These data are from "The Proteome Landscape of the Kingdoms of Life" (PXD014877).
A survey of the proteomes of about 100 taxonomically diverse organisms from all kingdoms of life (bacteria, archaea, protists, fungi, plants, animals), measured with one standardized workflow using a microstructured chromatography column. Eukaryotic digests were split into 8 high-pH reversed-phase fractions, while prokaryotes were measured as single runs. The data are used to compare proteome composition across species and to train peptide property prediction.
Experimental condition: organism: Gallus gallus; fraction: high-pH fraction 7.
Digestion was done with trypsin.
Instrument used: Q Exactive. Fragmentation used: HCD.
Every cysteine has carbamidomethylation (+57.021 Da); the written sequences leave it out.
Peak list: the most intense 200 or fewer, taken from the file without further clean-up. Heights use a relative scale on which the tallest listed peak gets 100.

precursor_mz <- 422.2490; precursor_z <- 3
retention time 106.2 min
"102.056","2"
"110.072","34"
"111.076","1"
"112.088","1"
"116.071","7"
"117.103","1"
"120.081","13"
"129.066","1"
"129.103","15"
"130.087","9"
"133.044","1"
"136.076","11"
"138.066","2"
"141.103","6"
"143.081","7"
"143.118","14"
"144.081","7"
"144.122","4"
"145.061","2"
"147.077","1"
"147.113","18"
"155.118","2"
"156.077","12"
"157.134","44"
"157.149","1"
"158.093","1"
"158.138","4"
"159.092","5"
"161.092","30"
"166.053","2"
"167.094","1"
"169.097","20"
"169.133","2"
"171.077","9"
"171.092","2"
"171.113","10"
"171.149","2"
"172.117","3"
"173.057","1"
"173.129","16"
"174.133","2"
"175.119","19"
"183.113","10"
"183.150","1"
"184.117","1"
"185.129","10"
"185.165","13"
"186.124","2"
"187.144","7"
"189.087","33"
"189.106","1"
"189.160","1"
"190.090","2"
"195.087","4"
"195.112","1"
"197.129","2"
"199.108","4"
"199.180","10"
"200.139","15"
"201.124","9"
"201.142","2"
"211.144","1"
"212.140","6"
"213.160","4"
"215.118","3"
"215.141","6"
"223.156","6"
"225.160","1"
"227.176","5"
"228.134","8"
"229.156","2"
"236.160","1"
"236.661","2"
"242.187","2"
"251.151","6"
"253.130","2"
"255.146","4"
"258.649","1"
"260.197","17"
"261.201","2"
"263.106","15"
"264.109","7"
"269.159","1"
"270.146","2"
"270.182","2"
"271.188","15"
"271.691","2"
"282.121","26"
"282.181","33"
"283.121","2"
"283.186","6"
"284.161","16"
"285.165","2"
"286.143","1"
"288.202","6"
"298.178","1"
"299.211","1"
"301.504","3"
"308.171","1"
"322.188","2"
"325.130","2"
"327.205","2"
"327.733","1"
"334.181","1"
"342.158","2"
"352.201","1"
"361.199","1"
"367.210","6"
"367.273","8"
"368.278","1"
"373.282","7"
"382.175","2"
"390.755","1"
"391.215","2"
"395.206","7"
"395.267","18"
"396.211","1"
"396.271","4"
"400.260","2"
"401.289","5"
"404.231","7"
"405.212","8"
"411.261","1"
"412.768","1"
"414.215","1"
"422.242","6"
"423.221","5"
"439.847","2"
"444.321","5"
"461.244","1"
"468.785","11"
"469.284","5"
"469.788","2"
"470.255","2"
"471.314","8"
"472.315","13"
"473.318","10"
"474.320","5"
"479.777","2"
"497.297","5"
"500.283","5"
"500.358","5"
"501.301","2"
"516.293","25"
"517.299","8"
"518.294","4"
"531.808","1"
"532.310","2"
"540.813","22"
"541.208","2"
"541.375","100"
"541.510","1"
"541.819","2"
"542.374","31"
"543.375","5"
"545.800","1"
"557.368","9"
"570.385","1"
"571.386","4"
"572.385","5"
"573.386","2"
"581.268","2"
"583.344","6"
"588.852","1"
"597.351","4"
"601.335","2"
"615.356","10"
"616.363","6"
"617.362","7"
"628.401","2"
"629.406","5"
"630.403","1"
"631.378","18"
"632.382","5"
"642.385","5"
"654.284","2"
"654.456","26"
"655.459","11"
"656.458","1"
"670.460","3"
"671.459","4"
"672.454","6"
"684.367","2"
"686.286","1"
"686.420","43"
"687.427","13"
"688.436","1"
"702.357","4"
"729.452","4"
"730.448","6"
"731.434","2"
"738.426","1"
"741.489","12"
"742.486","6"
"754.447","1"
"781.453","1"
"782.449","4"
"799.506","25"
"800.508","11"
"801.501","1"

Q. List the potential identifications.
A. ALSGHLGEVLIR
Estimated confidence: 99%

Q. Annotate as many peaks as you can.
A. 102.056 (Imm-E), 110.072 (Imm-H), 111.076 (Imm-H isotope), 112.088 (Imm-R-NH3), 157.134 (a2), 158.093 (y1-NH3), 158.138 (a2 isotope), 175.119 (y1), 185.129 (b2), 264.109 (internal-SGH-H2O), 282.121 (internal-SGH), 288.202 (y2), 308.171 (internal-GHL), 395.206 (internal-LSGH), 396.211 (internal-LSGH isotope), 400.260 (y7++), 401.289 (y3), 468.785 (y8++), 469.284 (y8++ isotope), 469.788 (y8++ 2nd isotope), 497.297 (y9++), 500.358 (y4), 531.808 (y10-H2O++), 532.310 (y10-H2O++ isotope), 540.813 (y10++), 597.351 (y11++), 629.406 (y5), 630.403 (y5 isotope), 686.420 (y6), 687.427 (y6 isotope), 688.436 (y6 2nd isotope), 799.506 (y7), 800.508 (y7 isotope)

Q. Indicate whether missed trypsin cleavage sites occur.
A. Zero missed sites.

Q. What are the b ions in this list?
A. b2.